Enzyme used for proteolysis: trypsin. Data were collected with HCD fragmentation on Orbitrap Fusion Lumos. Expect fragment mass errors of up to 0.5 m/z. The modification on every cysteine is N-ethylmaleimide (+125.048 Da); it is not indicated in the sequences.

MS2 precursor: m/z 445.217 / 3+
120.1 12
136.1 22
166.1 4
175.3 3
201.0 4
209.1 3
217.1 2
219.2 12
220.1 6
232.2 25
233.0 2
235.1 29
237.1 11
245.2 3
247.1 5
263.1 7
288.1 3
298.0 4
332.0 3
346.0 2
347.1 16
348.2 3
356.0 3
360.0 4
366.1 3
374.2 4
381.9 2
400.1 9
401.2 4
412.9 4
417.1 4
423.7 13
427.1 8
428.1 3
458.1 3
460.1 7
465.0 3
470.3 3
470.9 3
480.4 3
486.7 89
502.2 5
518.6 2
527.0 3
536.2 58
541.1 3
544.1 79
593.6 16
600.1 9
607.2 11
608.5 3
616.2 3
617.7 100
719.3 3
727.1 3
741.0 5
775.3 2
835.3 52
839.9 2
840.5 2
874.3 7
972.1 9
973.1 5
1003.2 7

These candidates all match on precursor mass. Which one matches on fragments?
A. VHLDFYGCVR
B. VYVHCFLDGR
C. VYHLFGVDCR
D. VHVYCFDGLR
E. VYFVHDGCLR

Option B, VYVHCFLDGR. Matched fragment ions of the b and y series: 8 for A, 13 for B, 7 for C, 9 for D and 6 for E.

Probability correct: 99%
Explained peaks: 617.7 (y9++); 486.7 (y7++); 536.2 (y8++); 835.3 (y6); 235.1 (a2); 232.2 (y2); 136.1 (imm(Y)); 347.1 (y3); 120.1 (imm(F)); 607.2 (y5); 263.1 (b2); 460.1 (y4); 874.3 (b6); 727.1 (b5)